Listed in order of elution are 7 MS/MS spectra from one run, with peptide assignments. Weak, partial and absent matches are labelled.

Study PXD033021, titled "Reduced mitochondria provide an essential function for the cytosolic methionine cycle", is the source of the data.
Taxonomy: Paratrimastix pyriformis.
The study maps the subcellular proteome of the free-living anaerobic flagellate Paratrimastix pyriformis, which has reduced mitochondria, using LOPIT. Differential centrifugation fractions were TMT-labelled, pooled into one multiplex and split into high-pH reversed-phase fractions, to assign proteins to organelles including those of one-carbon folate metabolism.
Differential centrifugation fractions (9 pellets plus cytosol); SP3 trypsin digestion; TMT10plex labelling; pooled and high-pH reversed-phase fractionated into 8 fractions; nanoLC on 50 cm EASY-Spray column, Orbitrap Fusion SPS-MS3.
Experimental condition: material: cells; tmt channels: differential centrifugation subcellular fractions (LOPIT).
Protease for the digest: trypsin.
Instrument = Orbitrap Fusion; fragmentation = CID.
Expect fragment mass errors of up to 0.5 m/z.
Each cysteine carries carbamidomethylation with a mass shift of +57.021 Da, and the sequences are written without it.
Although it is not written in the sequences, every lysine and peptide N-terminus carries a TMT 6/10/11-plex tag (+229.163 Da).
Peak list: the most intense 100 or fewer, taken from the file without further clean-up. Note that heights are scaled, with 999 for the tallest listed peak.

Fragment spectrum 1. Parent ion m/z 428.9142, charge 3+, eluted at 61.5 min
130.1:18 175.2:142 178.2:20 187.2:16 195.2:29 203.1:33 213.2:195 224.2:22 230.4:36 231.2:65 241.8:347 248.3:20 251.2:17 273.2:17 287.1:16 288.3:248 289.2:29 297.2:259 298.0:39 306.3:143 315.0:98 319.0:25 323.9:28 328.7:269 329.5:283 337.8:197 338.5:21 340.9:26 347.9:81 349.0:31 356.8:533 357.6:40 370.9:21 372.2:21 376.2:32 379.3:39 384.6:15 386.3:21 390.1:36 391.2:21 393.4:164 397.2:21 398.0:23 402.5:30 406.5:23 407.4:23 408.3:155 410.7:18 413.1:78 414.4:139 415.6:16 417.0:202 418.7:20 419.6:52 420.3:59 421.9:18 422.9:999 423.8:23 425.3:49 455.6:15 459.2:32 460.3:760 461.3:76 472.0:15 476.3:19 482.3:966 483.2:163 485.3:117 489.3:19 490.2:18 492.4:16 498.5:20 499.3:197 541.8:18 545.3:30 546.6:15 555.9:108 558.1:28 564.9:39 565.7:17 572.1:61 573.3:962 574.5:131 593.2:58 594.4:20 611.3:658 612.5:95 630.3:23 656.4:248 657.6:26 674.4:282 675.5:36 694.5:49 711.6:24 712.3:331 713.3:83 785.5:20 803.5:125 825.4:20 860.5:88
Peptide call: VMITQ[Deamidated]GHIR
Confidence: 0.99
Not ruled out: none
PTMs: deamidation on Q5 | Elemental formula: C53[13C]4H98N15[15N]O15S | Monoisotopic mass: 1283.7223 Da | Bonds covered: 7 of 8 | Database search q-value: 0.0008 | Protein's organism: Paratrimastix pyriformis | Neutral mass: 1283.721 Da
Matched peaks: y1 (175.2) | y3++ (213.2) | y4++ (241.8) | y2 (288.3) | y5++ (306.3) | b4-H2O++ (328.7) | b4++ (337.8) | y6-H2O++ (347.9) | y6++ (356.8) | b5-H2O++ (393.4) | y3-NH3 (408.3) | p-H2O+++ (422.9) | y3 (425.3) | b2 (460.3) | b2 isotope (461.3) | y4 (482.3) | y4 isotope (483.2) | b7++ (499.3) | a3 (545.3) | b8++ (555.9) | b3 (573.3) | b3 isotope (574.5) | y5 (611.3) | y5 isotope (612.5) | b4-H2O (656.4) | b4-H2O isotope (657.6) | b4 (674.4) | b4 isotope (675.5) | y6 (712.3) | y6 isotope (713.3) | b5 (803.5) | b6 (860.5)

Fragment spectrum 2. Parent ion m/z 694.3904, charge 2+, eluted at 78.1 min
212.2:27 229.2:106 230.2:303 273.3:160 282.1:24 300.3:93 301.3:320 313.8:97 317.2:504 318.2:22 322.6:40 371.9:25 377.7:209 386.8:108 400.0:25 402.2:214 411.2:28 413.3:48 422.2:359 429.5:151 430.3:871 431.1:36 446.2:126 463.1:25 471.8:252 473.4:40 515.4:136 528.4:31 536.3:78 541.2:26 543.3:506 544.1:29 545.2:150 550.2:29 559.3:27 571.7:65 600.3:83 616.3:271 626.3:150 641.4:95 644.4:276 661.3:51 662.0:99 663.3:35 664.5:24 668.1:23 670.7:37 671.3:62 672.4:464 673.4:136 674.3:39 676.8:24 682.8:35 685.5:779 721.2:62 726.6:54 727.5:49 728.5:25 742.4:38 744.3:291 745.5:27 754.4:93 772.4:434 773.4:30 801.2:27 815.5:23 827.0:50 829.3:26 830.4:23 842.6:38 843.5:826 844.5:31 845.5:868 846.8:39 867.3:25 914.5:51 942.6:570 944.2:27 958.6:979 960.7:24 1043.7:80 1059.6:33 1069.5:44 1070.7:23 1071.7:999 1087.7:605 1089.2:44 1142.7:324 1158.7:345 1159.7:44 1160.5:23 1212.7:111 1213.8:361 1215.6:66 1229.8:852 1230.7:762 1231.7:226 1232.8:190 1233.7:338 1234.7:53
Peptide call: AEITQAVEAAR
Confidence: 0.99
Not ruled out: none
PTMs: only the fixed ones | Elemental formula: C56[13C]4H103N16[15N]O20 | Monoisotopic mass: 1386.7670 Da | Bonds covered: 10 of 10 | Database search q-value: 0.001 | Protein's organism: Paratrimastix pyriformis | Neutral mass: 1386.766 Da | Cleavage: one end was not made by the enzyme
Matched peaks: y2-NH3 (229.2) | a1 (273.3) | b1 (301.3) | y3 (317.2) | a2 (402.2) | b2 (430.3) | b2 isotope (431.1) | y4 (446.2) | a3 (515.4) | y5-NH3 (528.4) | b3 (543.3) | y5 (545.2) | y6 (616.3) | b4-H2O (626.3) | b4 (644.4) | p-H2O++ (685.5) | y7-H2O (726.6) | y7 (744.3) | b5-H2O (754.4) | b5 (772.4) | b5 isotope (773.4) | b6 (843.5) | b6 isotope (844.5) | y8 (845.5) | b7 (942.6) | y9 (958.6) | a8 (1043.7) | b8 (1071.7) | y10 (1087.7) | b9 (1142.7) | b10 (1213.8)

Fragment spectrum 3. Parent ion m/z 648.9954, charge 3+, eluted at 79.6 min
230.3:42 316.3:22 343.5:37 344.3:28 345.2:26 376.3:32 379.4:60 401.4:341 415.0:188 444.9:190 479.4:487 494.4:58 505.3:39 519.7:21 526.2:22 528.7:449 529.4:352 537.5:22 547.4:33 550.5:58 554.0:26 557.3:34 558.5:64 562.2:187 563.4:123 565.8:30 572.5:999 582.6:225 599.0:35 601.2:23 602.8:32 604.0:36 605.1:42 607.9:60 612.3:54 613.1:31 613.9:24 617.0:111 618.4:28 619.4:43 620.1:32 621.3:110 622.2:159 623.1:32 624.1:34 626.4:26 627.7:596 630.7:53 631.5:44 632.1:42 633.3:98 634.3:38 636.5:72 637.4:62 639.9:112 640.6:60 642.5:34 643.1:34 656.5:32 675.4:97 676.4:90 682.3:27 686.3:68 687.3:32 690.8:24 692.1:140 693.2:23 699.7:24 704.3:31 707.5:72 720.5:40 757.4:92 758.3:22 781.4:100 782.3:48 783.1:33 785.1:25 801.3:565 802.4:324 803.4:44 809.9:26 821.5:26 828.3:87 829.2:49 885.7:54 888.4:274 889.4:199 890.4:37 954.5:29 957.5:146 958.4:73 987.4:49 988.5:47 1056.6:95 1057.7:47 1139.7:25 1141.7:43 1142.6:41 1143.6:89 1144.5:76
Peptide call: TPEEAAEVSPAAGCGLR as its M+1 isotope
Confidence: 0.99
Not ruled out: none
PTMs: only the fixed ones | Elemental formula: C78[13C]4H135N22[15N]O29S | Monoisotopic mass: 1942.9621 Da | Bonds covered: 10 of 16 | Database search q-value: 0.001 | Protein's organism: Paratrimastix pyriformis | Neutral mass: 1943.964 Da (M+1 peak)
Matched peaks: y8++ (401.4) | y9++ (444.9) | b7++ (479.4) | y4 (505.3) | b8++ (528.7) | b3 (557.3) | y5 (562.2) | b9++ (572.5) | y6 (633.3) | y6 isotope (634.3) | b12++ (692.1) | y7 (704.3) | b5 (757.4) | b5 isotope (758.3) | y8 (801.3) | y8 isotope (802.4) | b6 (828.3) | b6 isotope (829.2) | y9 (888.4) | y9 isotope (889.4) | b7 (957.5) | b7 isotope (958.4) | y10 (987.4) | b8 (1056.6) | b8 isotope (1057.7) | b9 (1143.6) | b9 isotope (1144.5)

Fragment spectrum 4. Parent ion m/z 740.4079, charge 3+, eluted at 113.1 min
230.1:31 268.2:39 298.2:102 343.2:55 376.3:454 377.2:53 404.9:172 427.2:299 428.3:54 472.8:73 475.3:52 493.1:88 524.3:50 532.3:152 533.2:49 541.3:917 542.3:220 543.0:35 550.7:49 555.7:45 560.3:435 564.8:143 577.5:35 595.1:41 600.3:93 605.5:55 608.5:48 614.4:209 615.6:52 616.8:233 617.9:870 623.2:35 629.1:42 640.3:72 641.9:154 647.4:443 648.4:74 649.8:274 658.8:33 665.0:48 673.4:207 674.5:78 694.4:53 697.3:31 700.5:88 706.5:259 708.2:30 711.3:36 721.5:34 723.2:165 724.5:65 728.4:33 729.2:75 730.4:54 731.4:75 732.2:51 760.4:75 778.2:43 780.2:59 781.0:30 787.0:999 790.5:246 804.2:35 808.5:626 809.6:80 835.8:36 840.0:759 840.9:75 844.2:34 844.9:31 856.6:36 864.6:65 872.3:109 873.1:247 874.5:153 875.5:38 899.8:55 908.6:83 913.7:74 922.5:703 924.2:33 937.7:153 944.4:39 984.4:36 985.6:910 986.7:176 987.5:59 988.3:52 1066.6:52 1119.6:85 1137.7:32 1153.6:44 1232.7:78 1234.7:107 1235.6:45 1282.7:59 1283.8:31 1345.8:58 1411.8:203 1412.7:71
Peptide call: SN[Deamidated]QYPNNALLNIDGVK
Confidence: 0.55
Not ruled out: SNQ[Deamidated]YPNNALLNIDGVK, 0.35
Same sequence; the site is what is uncertain.
Protein's organism: Paratrimastix pyriformis | Neutral mass: 2218.202 Da
Matched peaks (best match): y1 (376.3) | y1 isotope (377.2) | y2 (475.3) | y3 or a3 (532.3) | b3 or b8++ (560.3) | b9++ (616.8) | y4 (647.4) | y4 isotope (648.4) | b10++ (673.4) | y11++ (700.5) | b4 (723.2) | y5 (760.4) | b12++ (787.0) | y6-H2O (856.6) | b14++ (873.1) | y6 (874.5) | y6 isotope (875.5) | b15++ (922.5) | b8 (1119.6) | b9 (1232.7) | b10 (1345.8)

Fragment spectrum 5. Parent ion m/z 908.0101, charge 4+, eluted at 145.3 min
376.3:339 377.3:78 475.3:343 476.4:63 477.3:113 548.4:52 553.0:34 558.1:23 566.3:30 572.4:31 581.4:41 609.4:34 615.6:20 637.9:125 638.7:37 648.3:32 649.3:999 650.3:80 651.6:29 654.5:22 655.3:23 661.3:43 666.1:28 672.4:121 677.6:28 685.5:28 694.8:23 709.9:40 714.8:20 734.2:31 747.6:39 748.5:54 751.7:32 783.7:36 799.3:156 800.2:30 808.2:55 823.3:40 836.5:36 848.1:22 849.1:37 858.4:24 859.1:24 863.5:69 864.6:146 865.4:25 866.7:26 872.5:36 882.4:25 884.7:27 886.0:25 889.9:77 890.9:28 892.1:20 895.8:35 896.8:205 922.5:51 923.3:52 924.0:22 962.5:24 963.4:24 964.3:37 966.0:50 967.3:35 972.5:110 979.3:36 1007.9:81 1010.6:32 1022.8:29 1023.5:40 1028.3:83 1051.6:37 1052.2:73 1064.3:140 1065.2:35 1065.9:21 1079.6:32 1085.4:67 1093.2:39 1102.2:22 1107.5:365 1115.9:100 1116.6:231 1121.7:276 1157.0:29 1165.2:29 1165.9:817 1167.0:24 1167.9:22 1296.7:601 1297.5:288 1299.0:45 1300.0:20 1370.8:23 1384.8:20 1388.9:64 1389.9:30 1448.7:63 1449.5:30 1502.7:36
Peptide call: KVLAAYGLPGGQTEVALN[Deamidated]PEQAVEWATK
Confidence: 0.55
Not ruled out: KVLAAYGLPGGQTEVALNPEQ[Deamidated]AVEWATK, 0.25; KVLAAYGLPGGQ[Deamidated]TEVALNPEQAVEWATK, 0.10
Same sequence; the site is what is uncertain.
Protein's organism: Paratrimastix pyriformis | Neutral mass: 3628.011 Da
Matched peaks (best match): y1 (376.3) | y1 isotope (377.3) | y2 (477.3) | y3 (548.4) | b8++ (637.9) | y5 (863.5) | y6 (962.5) | b15++ (972.5) | b16++ (1007.9) | b17++ (1064.3) | b18++ (1121.7) | y11 (1502.7)

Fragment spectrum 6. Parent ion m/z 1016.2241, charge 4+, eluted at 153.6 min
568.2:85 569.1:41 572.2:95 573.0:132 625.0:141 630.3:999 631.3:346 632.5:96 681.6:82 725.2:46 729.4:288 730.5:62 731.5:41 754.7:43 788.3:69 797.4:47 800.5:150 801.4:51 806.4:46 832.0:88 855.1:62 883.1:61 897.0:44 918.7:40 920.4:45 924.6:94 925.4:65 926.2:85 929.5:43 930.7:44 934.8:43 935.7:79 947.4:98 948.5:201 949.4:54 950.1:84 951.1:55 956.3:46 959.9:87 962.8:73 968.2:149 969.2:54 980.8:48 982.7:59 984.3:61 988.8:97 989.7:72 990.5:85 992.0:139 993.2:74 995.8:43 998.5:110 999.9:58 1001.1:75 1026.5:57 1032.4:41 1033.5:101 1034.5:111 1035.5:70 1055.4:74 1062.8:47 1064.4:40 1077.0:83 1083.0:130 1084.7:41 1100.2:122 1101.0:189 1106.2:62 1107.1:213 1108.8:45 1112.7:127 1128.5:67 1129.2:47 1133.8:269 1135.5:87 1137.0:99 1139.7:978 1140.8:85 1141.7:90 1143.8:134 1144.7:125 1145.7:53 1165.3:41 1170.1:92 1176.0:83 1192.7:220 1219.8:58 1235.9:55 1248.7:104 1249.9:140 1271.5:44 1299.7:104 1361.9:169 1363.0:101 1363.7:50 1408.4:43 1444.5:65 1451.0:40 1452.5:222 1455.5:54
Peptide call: ETSMQEEAILSGSDGM[Oxidation]SSGAGQSDMDAPVFAVPGFGPR as its M+1 isotope
Confidence: 0.55
Not ruled out: ETSMQEEAILSGSDGMSSGAGQSDM[Oxidation]DAPVFAVPGFGPR as its M+1 isotope, 0.35
Same sequence; the site is what is uncertain.
Protein's organism: Paratrimastix pyriformis | Neutral mass: 4060.867 Da (M+1 peak)
Matched peaks (best match): y6 (630.3) | y6 isotope (631.3) | y7 (729.4) | y7 isotope (730.5) | y8 (800.5) | y8 isotope (801.4) | b5 (806.4) | y16++ (832.0) | y18++ (924.6) | b6 (935.7) | y9 (947.4) | y19++ (959.9) | y20++ (988.8) | b8 (1135.5) | y11 (1143.8) | b9 (1248.7) | b10 (1361.9) | b10 isotope (1363.0)

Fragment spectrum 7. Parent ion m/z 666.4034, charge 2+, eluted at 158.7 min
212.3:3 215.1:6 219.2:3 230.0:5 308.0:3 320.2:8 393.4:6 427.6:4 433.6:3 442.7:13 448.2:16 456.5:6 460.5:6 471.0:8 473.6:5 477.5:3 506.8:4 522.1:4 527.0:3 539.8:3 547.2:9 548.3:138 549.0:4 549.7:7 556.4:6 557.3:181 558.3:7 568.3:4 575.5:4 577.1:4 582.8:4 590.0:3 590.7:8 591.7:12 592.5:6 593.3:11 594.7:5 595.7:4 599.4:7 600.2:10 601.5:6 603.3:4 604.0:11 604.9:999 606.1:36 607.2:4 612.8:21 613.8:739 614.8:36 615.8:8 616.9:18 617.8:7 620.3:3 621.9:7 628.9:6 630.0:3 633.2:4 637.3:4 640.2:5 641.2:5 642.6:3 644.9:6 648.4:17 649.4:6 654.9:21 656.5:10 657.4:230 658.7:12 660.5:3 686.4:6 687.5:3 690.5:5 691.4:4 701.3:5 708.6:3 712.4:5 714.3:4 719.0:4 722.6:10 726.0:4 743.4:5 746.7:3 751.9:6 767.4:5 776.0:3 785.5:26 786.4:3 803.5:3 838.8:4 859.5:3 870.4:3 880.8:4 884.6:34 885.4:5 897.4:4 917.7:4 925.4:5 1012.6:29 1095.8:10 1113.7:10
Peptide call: IITEVVQTLS
Confidence: 0.90
Not ruled out: none
PTMs: only the fixed ones | Elemental formula: C57[13C]4H107N12[15N]O19 | Monoisotopic mass: 1330.7911 Da | Bonds covered: 4 of 9 | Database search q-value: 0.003 | Protein's organism: Paratrimastix pyriformis | Neutral mass: 1330.792 Da | Cleavage: one end was not made by the enzyme
Matched peaks: b3 (557.3) | b3 isotope (558.3) | p-H2O++ (657.4) | b5 (785.5) | b5 isotope (786.4) | b6 (884.6) | b6 isotope (885.4) | b7 (1012.6)